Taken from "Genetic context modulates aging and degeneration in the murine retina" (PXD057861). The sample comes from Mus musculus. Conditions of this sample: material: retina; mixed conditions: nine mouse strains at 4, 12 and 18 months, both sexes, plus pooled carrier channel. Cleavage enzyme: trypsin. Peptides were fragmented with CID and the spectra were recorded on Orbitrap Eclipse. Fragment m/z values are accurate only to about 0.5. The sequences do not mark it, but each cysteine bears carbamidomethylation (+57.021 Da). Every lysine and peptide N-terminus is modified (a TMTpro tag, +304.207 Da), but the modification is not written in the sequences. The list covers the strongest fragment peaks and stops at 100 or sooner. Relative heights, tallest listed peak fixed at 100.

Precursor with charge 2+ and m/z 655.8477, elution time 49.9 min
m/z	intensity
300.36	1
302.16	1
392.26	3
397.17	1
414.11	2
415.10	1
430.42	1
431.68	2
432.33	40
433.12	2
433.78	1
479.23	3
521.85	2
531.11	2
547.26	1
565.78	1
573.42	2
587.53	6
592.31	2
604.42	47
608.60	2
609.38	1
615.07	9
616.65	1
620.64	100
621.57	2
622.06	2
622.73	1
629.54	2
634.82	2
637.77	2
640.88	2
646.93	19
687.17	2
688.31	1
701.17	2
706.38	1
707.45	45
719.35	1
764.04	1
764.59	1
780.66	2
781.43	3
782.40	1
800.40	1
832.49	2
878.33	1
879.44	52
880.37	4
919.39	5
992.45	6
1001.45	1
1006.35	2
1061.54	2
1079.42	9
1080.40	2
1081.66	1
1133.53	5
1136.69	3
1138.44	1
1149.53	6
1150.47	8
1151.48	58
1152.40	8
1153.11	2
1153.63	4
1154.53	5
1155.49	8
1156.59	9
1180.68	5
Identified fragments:
392.26,b1
432.33,y4
479.23,b2
592.31,b3
604.42,y6
646.93,parent-H2O^2
701.17,y7-H2O
707.45,b4
832.49,y8
879.44,b6
880.37,b6 isotope
919.39,y9
992.45,b7
1079.42,b8
1080.40,b8 isotope
1136.69,b9
Possible sequences:
  SSLDGDLSGR | almost certain
Elemental formula: C47[13C]7H92N14[15N]2O21
Bonds covered: 8 of 9
Protein: Creatine kinase B-type (Ckb, Q04447)
Organism: Mus musculus
Measured neutral mass: 1309.681 Da
Order taken from the database: G5-D6